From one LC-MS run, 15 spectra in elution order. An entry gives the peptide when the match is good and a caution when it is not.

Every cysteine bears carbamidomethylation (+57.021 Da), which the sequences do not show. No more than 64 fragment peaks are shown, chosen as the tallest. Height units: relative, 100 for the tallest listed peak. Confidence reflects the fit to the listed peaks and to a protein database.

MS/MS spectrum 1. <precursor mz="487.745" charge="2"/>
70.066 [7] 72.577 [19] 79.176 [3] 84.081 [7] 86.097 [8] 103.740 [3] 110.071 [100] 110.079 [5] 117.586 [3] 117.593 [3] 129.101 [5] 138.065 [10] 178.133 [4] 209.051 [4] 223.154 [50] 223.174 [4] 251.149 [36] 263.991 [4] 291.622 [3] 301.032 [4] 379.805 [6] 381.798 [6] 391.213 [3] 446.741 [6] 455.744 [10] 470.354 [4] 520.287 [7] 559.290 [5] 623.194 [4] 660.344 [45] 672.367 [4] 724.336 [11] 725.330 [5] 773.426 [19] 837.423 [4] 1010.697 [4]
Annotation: {"y4": 520.287, "y6 +GM[Oxidation]": 724.336, "y7 +L": 837.423, "b2 +HL": 251.149, "y6-CH4SO": 660.344, "y7-CH4SO": 773.426, "a2": 223.154, "Imm-P": 70.066, "Imm-L/I": 86.097, "Imm-H": 110.071}
Possible peptides:
* HLGM[Oxidation]PFRT, 0.90
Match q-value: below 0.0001

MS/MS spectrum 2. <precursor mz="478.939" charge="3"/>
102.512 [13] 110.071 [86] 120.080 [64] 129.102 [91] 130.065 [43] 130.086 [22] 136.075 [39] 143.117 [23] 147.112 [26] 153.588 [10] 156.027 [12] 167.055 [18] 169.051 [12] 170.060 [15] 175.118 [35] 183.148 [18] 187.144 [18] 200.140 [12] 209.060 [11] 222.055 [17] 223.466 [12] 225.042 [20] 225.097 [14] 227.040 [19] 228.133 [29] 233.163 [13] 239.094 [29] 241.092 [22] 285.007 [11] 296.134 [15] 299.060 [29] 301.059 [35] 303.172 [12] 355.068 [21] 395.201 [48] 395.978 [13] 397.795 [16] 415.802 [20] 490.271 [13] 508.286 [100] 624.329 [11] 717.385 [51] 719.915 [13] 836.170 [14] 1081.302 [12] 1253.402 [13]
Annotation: {"y1 +K": 147.112, "y7": 717.385, "b2 +HS": 225.097, "b3 +A": 296.134, "b4 +V": 395.201, "b5 +L": 508.286, "b6++ +P": 303.172, "y1-H2O": 129.102, "y1-NH3": 130.086, "b5-H2O": 490.271, "IGG internal": 228.133, "Imm-H": 110.071}
Possible peptides:
* HSAVLPIGGQNLTK, 0.99
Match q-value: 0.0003

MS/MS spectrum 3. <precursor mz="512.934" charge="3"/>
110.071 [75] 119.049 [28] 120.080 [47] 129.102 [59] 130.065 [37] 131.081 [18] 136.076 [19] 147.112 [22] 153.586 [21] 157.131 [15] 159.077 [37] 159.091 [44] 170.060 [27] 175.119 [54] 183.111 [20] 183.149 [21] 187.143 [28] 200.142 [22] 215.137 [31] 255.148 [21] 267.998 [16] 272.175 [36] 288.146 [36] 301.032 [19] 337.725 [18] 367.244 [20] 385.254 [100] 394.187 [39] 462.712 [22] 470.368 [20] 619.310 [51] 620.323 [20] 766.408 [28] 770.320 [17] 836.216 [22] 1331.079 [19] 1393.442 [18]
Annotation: {"y1 +R": 175.119, "y4++ +DRE": 288.146, "y6++ +PD": 394.187, "y7++ +H": 462.712, "y10++ +TLV": 619.310, "a2": 272.175, "Imm-H": 110.071, "Imm-W": 159.091}
Possible peptides:
* WLTLVHPDDRER, 0.90
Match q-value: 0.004

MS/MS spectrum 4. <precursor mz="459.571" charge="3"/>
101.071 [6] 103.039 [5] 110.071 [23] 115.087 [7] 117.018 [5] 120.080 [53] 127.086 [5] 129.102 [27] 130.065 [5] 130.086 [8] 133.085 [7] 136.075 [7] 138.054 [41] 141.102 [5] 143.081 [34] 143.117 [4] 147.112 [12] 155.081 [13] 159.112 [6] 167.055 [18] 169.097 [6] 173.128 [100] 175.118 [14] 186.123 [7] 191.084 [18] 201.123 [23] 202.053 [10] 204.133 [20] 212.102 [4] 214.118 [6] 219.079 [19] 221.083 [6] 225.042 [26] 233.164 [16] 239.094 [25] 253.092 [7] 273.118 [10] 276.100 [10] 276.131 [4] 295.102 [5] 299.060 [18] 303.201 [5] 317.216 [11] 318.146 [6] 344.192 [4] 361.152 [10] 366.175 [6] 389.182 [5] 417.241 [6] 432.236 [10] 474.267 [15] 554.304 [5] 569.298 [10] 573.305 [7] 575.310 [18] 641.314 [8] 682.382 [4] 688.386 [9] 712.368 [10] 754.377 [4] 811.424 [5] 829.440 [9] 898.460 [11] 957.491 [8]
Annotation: {"y1 +K": 147.112, "y2 +G": 204.133, "y3 +L": 317.216, "y3++": 159.112, "y4 +D": 432.236, "y5 +H": 569.298, "y6 +L": 682.382, "b2 +SL": 201.123, "y1-H2O": 129.102, "y1-NH3": 130.086, "y2-H2O": 186.123, "a2": 173.128, "AM[Oxidation]G internal": 276.100, "GAF internal": 276.131, "LHD internal": 366.175, "LAM[Oxidation]G internal": 389.182, "Imm-H": 110.071, "Imm-F": 120.080}
Possible peptides:
* SLAM[Oxidation]GAFLHDLGK picked at isotope +1, 0.85
* SMFISVASHELR, 0.10
The evidence is split between these peptides.
Further peaks fit a co-eluting peptide: AAAM[Oxidation]VLIITGNVGK, charge 3, m/z 458.60; its peaks: b2 143.081, b3 214.118, y3 303.201, b4 361.152, y4 417.241, y5 474.267, b6 573.305, y6 575.310

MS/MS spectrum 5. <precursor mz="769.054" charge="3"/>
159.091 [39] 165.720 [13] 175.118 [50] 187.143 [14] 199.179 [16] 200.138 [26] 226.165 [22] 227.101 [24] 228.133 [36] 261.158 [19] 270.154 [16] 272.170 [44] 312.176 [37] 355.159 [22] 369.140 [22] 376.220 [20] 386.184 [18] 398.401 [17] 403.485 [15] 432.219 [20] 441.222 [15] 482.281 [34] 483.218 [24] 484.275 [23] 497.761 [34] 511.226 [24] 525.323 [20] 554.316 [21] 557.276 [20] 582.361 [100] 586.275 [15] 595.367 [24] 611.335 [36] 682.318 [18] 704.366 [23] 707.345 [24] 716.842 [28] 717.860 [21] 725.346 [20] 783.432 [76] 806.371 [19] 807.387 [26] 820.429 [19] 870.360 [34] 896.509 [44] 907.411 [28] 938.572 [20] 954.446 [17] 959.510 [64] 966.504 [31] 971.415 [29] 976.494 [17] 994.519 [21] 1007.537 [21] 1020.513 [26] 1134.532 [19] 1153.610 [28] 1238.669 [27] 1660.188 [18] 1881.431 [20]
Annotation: {"y4": 376.220, "y8": 870.360, "y9 +T": 971.415, "b2 +AK": 200.138, "b9++": 441.222, "b10 +L": 994.519, "b10++": 497.761, "b11++ +I": 554.316, "b12++ +N": 611.335, "y8-CH4SO": 806.371, "y9-CH4SO": 907.411, "y11-CH4SO": 1134.532, "b9-H2O++": 432.219}
Possible peptides:
* AKGASHVETLINLTSM[Oxidation]MEASAK, 0.45
* AKGASHVETLINLTSMM[Oxidation]EASAK, 0.45
Same sequence; the site is what is uncertain.
Further peaks fit a co-eluting peptide: WAQEQLGMIAVHR, charge 2, m/z 769.89; its peaks: y1 175.118, y2 312.176, y4 482.281, y5 595.367, y8 896.509, y10 1153.610

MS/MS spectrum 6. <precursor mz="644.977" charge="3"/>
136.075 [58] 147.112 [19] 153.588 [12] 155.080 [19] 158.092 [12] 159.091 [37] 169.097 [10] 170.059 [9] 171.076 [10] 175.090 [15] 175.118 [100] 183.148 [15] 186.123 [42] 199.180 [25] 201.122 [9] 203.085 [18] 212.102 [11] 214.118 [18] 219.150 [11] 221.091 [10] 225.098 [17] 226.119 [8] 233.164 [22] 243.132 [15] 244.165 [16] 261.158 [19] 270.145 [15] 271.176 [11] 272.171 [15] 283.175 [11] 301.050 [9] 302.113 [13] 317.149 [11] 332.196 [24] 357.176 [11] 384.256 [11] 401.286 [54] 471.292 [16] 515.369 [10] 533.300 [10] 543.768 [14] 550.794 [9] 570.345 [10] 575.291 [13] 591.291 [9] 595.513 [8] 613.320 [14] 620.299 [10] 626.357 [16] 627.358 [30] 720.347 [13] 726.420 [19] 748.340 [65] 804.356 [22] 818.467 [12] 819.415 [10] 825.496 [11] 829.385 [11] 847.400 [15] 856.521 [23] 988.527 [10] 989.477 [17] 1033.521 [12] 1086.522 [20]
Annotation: {"y1 +R": 175.118, "y4 +DVW": 575.291, "y6 +ND": 804.356, "y8 +GK": 989.477, "y9 +P": 1086.522, "y9++": 543.768, "b5": 748.340, "b6 +V": 847.400, "y1-NH3": 158.092, "b6-H2O": 829.385, "a5": 720.347, "a6": 819.415, "PGK internal": 283.175, "Imm-W": 159.091}
Possible peptides:
* RWFEEVPGKNDDVWR, 0.90
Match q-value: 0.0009

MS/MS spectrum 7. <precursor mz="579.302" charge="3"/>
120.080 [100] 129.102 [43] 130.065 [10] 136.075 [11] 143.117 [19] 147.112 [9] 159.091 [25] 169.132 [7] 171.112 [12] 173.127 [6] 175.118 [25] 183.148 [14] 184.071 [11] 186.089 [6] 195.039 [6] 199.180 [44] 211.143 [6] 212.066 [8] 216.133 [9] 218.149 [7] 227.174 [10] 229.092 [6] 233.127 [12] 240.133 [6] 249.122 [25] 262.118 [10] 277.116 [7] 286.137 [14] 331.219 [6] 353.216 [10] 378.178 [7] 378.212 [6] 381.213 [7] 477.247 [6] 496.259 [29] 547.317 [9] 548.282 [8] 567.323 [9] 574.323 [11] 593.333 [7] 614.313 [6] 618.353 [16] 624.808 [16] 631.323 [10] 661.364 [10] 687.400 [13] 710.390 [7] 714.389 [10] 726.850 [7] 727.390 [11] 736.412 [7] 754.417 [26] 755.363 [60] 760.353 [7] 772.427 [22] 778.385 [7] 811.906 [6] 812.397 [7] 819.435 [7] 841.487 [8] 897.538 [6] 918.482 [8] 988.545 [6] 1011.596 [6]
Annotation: {"y1 +R": 175.118, "y2 +R": 331.219, "y8++": 496.259, "y11++ +AAD": 624.808, "y13++ +GF": 726.850, "y14++ +G": 755.363, "y15++ +L": 811.906, "b2 +LL": 227.174, "y6-NH3": 760.353, "a2": 199.180, "GGF internal": 262.118, "Imm-F": 120.080}
Possible peptides:
* LLGGFAADTLTSEERR, 0.90
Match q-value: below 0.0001

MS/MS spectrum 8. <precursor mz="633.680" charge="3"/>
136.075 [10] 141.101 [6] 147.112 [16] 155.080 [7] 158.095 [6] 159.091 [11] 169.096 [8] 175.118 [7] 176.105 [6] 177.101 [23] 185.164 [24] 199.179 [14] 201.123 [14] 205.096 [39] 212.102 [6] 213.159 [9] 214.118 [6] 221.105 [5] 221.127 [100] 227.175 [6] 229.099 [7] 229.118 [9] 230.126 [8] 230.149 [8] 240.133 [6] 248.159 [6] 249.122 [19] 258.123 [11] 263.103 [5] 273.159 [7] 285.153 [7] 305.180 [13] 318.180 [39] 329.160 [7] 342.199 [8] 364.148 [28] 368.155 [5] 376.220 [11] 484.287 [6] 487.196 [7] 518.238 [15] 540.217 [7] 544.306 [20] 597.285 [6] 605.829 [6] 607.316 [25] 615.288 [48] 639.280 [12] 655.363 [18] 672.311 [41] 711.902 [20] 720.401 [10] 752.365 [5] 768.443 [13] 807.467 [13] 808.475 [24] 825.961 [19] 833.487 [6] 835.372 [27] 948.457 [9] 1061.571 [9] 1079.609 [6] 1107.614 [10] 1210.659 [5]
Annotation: {"y1 +K": 147.112, "y2 +T": 248.159, "y3 +G": 305.180, "y4 +A": 376.220, "y6 +PA": 544.306, "y10++": 484.287, "y12 +QD": 1210.659, "y12++": 605.829, "y13++ +V": 655.363, "y14++ +L": 711.902, "y15++ +I": 768.443, "y16++ +D": 825.961, "b2 +TF": 249.122, "b3 +D": 364.148, "y2-H2O": 230.149, "a2": 221.127, "PAA internal": 240.133, "DIL internal": 342.199}
Possible peptides:
* TFDILVQDRPAVPAAGTK, 0.99
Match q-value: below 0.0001

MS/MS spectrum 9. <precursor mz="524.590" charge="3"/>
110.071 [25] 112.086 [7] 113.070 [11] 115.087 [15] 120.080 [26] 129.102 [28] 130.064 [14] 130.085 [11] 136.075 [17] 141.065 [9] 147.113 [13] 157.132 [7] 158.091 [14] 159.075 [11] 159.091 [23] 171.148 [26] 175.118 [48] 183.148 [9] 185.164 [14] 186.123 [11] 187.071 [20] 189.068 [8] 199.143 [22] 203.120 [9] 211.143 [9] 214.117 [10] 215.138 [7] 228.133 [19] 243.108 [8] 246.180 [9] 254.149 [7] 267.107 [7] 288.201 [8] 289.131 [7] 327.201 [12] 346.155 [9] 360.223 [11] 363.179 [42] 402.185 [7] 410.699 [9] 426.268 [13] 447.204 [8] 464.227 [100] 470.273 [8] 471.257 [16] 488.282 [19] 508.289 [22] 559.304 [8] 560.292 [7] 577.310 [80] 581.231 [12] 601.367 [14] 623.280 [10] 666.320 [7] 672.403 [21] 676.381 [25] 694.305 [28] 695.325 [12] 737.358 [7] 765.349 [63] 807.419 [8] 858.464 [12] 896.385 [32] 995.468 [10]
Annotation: {"y1 +R": 175.118, "y3 +GM": 363.179, "y4 +T": 464.227, "y5 +L": 577.310, "y6 +V": 676.381, "y7 +M": 807.419, "b6": 581.231, "b7 +L": 694.305, "b8 +A": 765.349, "b9 +M": 896.385, "b10 +V": 995.468, "y1-NH3": 158.091, "y2-NH3": 289.131, "y3-NH3": 346.155, "y4-NH3": 447.204, "y5-H2O": 559.304, "y5-NH3": 560.292, "a2": 115.087, "a7": 666.320, "a8": 737.358, "TG-H2O internal": 141.065, "TG internal": 159.075, "AD internal": 187.071, "GM internal": 189.068, "LT internal": 215.138, "EH internal": 267.107, "Imm-H": 110.071, "Imm-R-NH3": 112.086}
Possible peptides:
* AADEHGLAMVLTGMR, 0.98
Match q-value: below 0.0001
Further peaks fit a co-eluting peptide: VVLNVGMGEAIQNVK, charge 3, m/z 524.29; its peaks: y1 147.113, b2 199.143, y2 246.180, y3 360.223, b4 426.268, y4 488.282, y5 601.367, y6 672.403, y8 858.464

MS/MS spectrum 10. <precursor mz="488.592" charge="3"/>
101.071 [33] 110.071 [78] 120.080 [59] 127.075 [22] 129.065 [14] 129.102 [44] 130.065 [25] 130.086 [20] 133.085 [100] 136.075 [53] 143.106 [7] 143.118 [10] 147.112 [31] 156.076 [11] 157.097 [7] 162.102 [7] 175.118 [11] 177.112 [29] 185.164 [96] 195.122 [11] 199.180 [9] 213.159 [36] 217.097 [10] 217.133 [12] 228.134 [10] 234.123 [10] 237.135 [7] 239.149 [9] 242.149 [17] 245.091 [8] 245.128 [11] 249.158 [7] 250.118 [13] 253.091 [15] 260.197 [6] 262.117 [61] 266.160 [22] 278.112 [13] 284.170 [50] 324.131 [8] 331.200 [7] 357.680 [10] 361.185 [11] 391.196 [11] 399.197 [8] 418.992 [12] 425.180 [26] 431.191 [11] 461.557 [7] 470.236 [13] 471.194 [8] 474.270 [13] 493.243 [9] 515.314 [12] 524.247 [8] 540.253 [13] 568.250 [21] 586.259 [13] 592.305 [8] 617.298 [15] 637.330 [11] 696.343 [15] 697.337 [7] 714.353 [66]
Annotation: {"y1 +K": 147.112, "y2 +H": 284.170, "y3 +D": 399.197, "y4 +A": 470.236, "y5 +F": 617.298, "y6 +P": 714.353, "y6++": 357.680, "b2 +IV": 213.159, "b4 +FN": 474.270, "b5 +Y": 637.330, "y1-H2O": 129.102, "y1-NH3": 130.086, "y2-H2O": 266.160, "y6-H2O": 696.343, "a2": 185.164, "PF-CO internal": 217.133, "FN-CO internal": 234.123, "PF internal": 245.128, "NY-CO internal": 250.118, "DH internal": 253.091, "FN internal": 262.117, "NY internal": 278.112, "ADH internal": 324.131, "VFN internal": 361.185, "NYI internal": 391.196, "FNY internal": 425.180, "PFAD internal": 431.191, "FADH internal": 471.194, "VFNY internal": 524.247, "PFADH internal": 568.250, "Imm-H": 110.071, "Imm-F": 120.080, "Imm-Y": 136.075}
Possible peptides:
* IVFNYIPFADHK, 0.99
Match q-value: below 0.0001

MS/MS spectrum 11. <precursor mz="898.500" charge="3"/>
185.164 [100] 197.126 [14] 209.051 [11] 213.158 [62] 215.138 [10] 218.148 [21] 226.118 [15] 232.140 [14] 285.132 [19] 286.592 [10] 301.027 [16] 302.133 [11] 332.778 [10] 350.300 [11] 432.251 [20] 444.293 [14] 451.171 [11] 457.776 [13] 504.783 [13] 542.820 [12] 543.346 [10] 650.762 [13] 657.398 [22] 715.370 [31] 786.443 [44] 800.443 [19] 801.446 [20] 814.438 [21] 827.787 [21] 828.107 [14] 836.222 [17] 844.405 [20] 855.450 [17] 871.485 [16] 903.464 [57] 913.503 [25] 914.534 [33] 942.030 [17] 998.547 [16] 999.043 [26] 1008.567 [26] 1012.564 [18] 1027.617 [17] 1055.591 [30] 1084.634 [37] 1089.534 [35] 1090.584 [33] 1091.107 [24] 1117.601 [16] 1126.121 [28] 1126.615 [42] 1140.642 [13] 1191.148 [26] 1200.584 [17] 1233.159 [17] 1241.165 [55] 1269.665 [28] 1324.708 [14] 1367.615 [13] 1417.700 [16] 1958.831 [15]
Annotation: {"y2 +GR": 232.140, "y4 +IV": 444.293, "y6 +NV": 657.398, "y7 +E": 786.443, "y8 +K": 914.534, "y8++": 457.776, "y9 +L": 1027.617, "y10 +G": 1084.634, "y10++": 542.820, "y18++": 998.547, "y20++ +AI": 1090.584, "y21++ +A": 1126.121, "y23++ +TE": 1241.165, "b2 +VL": 213.158, "y21-NH3++": 1117.601, "b10-NH3++": 504.783, "a2": 185.164, "TEA internal": 302.133, "y18++ iso1": 999.043, "y21++ iso1": 1126.615}
Possible peptides:
* VLTEAAINGREDNLLGLKENVIVGR, 0.90
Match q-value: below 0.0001

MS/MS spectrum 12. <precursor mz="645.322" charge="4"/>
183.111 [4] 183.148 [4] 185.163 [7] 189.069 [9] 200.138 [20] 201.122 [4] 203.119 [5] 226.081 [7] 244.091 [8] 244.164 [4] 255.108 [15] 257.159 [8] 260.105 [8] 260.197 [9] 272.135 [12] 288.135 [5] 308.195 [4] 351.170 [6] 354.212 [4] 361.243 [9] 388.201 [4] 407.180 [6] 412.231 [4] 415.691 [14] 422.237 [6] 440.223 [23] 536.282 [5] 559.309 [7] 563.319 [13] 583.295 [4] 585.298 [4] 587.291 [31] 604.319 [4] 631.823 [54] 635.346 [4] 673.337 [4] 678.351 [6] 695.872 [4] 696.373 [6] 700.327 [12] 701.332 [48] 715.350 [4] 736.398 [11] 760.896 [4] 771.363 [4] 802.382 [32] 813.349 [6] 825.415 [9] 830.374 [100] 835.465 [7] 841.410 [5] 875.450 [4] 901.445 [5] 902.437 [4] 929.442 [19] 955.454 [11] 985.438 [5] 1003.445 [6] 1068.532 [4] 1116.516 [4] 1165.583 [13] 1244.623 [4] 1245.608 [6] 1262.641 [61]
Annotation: {"y2 +LK": 260.197, "y3 +T": 361.243, "y5 +AM": 563.319, "y6 +D": 678.351, "y7 +Y": 841.410, "y8 +N": 955.454, "y9 +I": 1068.532, "y10 +P": 1165.583, "y10++": 583.295, "y11 +P": 1262.641, "y11++": 631.823, "y12++ +K": 695.872, "y15++ +MGA": 825.415, "b2 +DR": 272.135, "b4 +PA": 440.223, "b5 +F": 587.291, "b6 +N": 701.332, "b6++": 351.170, "b7 +E": 830.374, "b7++": 415.691, "b8 +V": 929.442, "y11-H2O": 1244.623, "y11-NH3": 1245.608, "b2-NH3": 255.108, "b7-NH3": 813.349, "b7-NH3++": 407.180, "a4": 412.231, "a6": 673.337, "a7": 802.382, "a8": 901.445, "MG internal": 189.069, "AK internal": 200.138, "NE-H2O internal": 226.081, "NE internal": 244.091, "GAK internal": 257.159, "MGA internal": 260.105, "VMG internal": 288.135, "PPI internal": 308.195, "GAKP internal": 354.212, "MGAK internal": 388.201, "PPIN internal": 422.237, "PPINY internal": 585.298, "PPINYD internal": 700.327, "y12++ iso1": 696.373}
Possible peptides:
* DRPAFNEVMGAKPPINYDAMTLK, 0.99
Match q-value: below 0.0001

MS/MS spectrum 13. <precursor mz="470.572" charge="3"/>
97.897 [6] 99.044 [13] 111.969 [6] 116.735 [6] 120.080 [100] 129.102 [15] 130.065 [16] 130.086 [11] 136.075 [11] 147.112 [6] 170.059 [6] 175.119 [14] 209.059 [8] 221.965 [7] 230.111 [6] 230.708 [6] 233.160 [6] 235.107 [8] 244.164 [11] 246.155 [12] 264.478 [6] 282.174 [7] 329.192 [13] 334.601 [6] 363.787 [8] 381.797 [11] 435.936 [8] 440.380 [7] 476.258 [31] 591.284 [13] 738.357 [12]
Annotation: {"y1 +R": 175.119, "y3 +GP": 329.192, "y4 +F": 476.258, "y5 +D": 591.284, "y6 +F": 738.357, "QT internal": 230.111, "Imm-F": 120.080}
Possible peptides:
* TDQTLLFDFGPR, 0.90
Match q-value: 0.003

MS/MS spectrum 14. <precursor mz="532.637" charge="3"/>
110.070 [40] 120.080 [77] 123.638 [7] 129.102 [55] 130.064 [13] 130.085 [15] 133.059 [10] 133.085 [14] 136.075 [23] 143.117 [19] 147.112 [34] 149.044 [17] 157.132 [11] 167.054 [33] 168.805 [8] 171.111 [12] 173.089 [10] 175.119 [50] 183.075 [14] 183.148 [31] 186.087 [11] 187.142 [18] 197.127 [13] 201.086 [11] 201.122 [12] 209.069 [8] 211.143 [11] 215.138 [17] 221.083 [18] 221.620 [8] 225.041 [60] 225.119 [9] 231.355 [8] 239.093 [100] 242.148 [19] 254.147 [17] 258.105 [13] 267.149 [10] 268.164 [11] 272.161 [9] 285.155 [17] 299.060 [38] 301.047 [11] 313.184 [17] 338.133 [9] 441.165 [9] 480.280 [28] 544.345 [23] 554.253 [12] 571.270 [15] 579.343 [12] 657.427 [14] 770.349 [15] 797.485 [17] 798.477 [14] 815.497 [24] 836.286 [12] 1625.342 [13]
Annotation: {"y1 +K": 147.112, "y5": 544.345, "y6 +I": 657.427, "y8 +GT": 815.497, "b2 +EA": 201.086, "b5 +LQE": 571.270, "y1-H2O": 129.102, "y1-NH3": 130.085, "y8-H2O": 797.485, "y8-NH3": 798.477, "b2-H2O": 183.075, "a2": 173.089}
Possible peptides:
* EALQEPIGTIVNAIK, 0.90
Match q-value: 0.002

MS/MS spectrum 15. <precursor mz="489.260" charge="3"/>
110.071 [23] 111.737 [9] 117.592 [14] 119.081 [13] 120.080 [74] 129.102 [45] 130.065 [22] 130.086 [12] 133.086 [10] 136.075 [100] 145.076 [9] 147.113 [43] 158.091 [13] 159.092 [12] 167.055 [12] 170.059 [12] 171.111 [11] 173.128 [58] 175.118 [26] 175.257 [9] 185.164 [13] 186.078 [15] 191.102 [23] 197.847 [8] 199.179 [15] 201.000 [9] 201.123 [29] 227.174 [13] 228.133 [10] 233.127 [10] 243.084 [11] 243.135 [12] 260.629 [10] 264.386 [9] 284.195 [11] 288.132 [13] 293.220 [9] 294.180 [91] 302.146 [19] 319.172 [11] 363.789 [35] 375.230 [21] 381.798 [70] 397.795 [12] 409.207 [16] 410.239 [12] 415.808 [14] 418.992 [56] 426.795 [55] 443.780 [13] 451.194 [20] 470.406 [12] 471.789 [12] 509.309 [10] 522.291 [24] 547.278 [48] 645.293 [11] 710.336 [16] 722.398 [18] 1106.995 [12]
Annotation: {"y1 +K": 147.113, "y2 +F": 294.180, "y3 +D": 409.207, "y4 +I": 522.291, "y6 +TV": 722.398, "b2 +TW": 288.132, "b3 +Y": 451.194, "b5 +PP": 645.293, "y1-H2O": 129.102, "y1-NH3": 130.086, "Imm-F": 120.080, "Imm-Y": 136.075, "Imm-W": 159.092}
Possible peptides:
* TWYPPVTVIDFK, 0.99
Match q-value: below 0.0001

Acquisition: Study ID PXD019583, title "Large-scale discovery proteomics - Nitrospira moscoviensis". The sample originates from Nitrospira moscoviensis. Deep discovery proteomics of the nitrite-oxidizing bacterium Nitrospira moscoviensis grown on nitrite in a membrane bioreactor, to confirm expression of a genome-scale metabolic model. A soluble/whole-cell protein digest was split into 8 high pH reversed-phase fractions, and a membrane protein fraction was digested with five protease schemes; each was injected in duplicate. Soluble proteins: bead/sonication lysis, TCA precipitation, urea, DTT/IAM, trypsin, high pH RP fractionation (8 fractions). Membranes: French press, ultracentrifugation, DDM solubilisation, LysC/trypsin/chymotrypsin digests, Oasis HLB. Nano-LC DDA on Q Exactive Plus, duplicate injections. Digestion was done with trypsin.